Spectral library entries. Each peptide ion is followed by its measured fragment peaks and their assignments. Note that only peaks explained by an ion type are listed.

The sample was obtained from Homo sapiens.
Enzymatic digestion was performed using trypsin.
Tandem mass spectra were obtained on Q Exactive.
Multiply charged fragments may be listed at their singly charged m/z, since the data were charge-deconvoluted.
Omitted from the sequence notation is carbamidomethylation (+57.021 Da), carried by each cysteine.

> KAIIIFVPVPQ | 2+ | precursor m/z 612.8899
981.644;35.8 (b9)
953.650;3.2 (a9)
882.576;14.9 (b8)
785.525;23.6 (b7)
686.457;8.1 (b6)
539.389;11.6 (b5)
511.397;3.7 (a5)
440.249;4.5 (y4)
426.305;9.2 (b4)
398.308;2.4 (a4)
244.128;100.0 (y2)
227.175;5.7 (int II)
227.101;7.8 (y2-NH3)
199.180;7.1 (int II-CO)
197.127;2.8 (int VP)
147.076;30.4 (y1)
130.050;5.5 (y1-NH3)
129.065;5.0 (y1-H2O)
120.080;19.0 (Imm-F)
101.071;4.0 (Imm-Q)
Confidence: very high, 99%

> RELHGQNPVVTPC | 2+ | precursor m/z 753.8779
1231.650;77.8 (b11)
1213.639;75.4 (b11-H2O)
1203.654;22.1 (a11)
1130.603;100.0 (b10)
1113.578;3.9 (b10-NH3)
1102.606;34.5 (a10)
1031.534;93.0 (b9)
1014.509;2.0 (b9-NH3)
1003.539;59.0 (a9)
932.465;49.9 (b8)
904.467;4.4 (a8)
835.413;58.2 (b7)
807.421;1.5 (a7)
744.872;2.6 (parent-H2O^2)
721.370;3.9 (b6)
672.337;3.4 (y6)
593.314;1.9 (b5)
557.291;1.7 (b10-NH3^2)
536.294;8.9 (b4)
507.758;2.7 (b9-NH3^2)
507.267;1.6 (b9-H2O^2)
458.209;3.0 (y4-H2O)
399.234;2.4 (b3)
397.243;3.3 (int PVVT)
377.148;49.8 (y3)
276.101;45.6 (y2)
201.123;2.6 (int VT)
199.107;6.4 (int TP)
197.128;2.8 (int PV)
179.048;29.5 (y1)
171.112;3.6 (int TP-CO)
169.133;4.0 (int PV-CO)
133.042;2.1 (Imm-C(cam))
110.071;2.1 (Imm-H)
Confidence: very high, 99%